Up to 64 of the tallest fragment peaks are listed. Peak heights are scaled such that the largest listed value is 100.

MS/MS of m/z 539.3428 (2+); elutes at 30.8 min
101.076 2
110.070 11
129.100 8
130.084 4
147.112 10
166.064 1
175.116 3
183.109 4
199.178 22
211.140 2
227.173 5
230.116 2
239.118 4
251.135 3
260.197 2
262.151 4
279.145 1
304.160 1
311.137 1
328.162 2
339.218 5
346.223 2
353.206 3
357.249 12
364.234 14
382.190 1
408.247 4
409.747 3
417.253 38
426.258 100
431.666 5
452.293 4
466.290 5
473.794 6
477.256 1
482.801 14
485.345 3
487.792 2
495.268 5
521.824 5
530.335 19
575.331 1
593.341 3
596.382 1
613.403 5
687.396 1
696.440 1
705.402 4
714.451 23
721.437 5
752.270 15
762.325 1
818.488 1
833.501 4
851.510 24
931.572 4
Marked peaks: y1 147.112, y2 260.197, y3 357.249, y4 485.345, y5 613.403, y6 714.451, y7 851.510, y7^2 426.258, y8^2 482.801, b2 227.173, b3 364.234, b5 593.341, b6 721.437, b7 818.488, b7^2 409.747, b8 931.572, b8^2 466.290, y1-NH3 130.084, y5-NH3 596.382, y6-H2O 696.440, y7-H2O 833.501, y7-H2O^2 417.253, y8-H2O^2 473.794, b3-H2O 346.223, b5-H2O 575.331, a2 199.178, prec-H2O^2 530.335, int HTQK 495.268, immonium H 110.070
Ranked matches:
1. LIHTQKPIK, probability 99%
Elemental formula: C50H88N14O12; Monoisotopic mass: 1076.6706 Da; Precursor mass error: +0.4 ppm; Matched intensity: 79%; Bond coverage: 8 of 8; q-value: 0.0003; Neutral mass: 1076.671 Da

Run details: This one is from Heligmosomoides polygyrus bakeri. The sample: material: excretory-secretory products; time: L4 stage (6 days post infection). Digestion: trypsin. The data come from LTQ Orbitrap Elite.